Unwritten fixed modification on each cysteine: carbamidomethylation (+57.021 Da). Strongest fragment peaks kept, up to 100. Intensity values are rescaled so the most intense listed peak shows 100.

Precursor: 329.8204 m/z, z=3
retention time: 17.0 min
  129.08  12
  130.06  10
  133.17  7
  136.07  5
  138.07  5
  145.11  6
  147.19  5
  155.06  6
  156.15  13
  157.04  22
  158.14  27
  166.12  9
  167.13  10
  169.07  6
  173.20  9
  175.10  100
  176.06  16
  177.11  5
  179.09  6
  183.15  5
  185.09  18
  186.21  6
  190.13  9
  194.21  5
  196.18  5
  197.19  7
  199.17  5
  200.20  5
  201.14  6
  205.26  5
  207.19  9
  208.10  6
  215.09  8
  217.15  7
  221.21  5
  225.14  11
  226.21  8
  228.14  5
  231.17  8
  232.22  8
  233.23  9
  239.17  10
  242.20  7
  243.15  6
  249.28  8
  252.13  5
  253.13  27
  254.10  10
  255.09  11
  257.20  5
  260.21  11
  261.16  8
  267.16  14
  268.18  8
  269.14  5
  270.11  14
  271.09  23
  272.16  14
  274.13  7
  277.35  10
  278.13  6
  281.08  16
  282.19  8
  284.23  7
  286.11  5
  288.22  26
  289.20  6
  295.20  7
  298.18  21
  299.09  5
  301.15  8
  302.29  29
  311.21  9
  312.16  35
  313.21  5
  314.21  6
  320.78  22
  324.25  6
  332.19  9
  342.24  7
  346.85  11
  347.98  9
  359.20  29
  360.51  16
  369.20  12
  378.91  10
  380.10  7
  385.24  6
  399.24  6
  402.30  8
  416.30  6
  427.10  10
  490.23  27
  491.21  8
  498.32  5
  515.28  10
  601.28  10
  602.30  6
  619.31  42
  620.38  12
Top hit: ACHEMALR, secure, 99%
Chemical formula: C39H66N14O12S2 | Monoisotopic mass: 986.4426 Da | Bond coverage: 6 of 7 | Protein: tRNA (guanine(26)-N(2))-dimethyltransferase (TRMT1, Q9NXH9) | Position in protein: 286-293 | Taxon: Homo sapiens | Measured neutral mass: 986.439 Da
Interpreted peaks: 175.10 is y1; 619.31 is y5; 359.20 is y3; 490.23 is y4; 288.22 is y2; 185.09 is b3²⁺; 620.38 is y5 iso1; 369.20 is b3; 378.91 is y6²⁺; 491.21 is y4 iso1

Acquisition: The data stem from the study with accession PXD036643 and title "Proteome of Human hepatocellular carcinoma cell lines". The sample was obtained from Homo sapiens. Recorded for this sample: run type: fraction series; strain: HCCLM3; material: cultured cells; health: hepatocellular carcinoma; medium: DMEM with 10% fetal bovine serum; extract: whole-cell lysate tryptic peptides, high-pH reversed-phase fractionated; fraction: 2. Proteins were cut into peptides with trypsin. Setup: Q Exactive HF, HCD. The fragment scans are low resolution (about ±0.5 m/z).